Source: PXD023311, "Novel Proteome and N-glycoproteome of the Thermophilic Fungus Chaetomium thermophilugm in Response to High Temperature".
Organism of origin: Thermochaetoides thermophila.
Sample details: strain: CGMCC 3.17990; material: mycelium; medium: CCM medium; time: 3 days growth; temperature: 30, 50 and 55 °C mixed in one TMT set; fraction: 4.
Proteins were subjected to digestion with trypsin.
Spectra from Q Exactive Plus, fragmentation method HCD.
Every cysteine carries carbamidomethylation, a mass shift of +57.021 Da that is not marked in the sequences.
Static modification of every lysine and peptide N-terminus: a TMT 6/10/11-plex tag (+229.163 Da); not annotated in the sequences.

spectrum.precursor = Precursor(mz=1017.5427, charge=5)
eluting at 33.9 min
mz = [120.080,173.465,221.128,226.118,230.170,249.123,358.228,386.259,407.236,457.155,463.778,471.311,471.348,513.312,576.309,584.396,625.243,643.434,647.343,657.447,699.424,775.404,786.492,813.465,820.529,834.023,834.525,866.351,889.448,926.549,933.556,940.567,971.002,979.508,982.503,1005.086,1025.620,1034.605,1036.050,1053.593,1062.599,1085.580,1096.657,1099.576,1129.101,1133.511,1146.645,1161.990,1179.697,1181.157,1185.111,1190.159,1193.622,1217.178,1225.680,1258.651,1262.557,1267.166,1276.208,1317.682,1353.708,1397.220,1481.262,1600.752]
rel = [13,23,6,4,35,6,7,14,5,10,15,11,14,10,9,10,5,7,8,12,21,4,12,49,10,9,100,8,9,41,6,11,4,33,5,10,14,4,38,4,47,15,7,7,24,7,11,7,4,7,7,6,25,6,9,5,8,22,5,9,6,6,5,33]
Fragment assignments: 576.309 (y5); 647.343 (y6 +A); 775.404 (y7 +Q); 889.448 (y8 +N); 1133.511 (y10 +DE); 1262.557 (y11 +E); 1600.752 (y14 +PQI); 979.508 (y15++ +K); 1036.050 (y16++ +L); 1085.580 (y17++ +V); 1129.101 (y18++ +S); 1193.622 (y19++ +E); 1267.166 (y20++ +F); 1317.682 (y21++ +T); 1258.651 (y30+++); 1353.708 (y33+++ +ATI); 358.228 (b1 +Q); 471.311 (b2 +L); 584.396 (b3 +L); 699.424 (b4 +D); 813.465 (b5 +N); 926.549 (b6 +L); 1025.620 (b7 +V); 1096.657 (b8 +A); 834.525 (b11++ +TIK); 940.567 (b13++ +PD); 1005.086 (b14++ +E); 1062.599 (b15++ +D); 1146.645 (b17++ +PA); 1190.159 (b18++ +S); 1225.680 (b19++ +A); 1276.208 (b20++ +T); 1161.990 (b26+++); 971.002 (y15-NH3++); 1185.111 (y19-NH3++); 1179.697 (b9-H2O); 1053.593 (b15-H2O++); 1181.157 (b18-H2O++); 221.128 (int. TF-CO); 226.118 (int. PQ); 249.123 (int. TF); 457.155 (int. PDED); 471.348 (int. IK); 625.243 (int. PDEDPA); 643.434 (int. ATIK); 657.447 (int. SVLK); 120.080 (immonium F); 230.170 (whole tag)
Leading candidate: QLLDNLVATIKPDEDPASATFESVLKPQIEDENQASLSNR [99%]
Mods: only the fixed ones; Chemical formula: C213[13C]12H367N54[15N]3O75; Bond coverage: 29 of 39; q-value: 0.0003; Organism: Chaetomium thermophilum; Precursor neutral mass: 5082.677 Da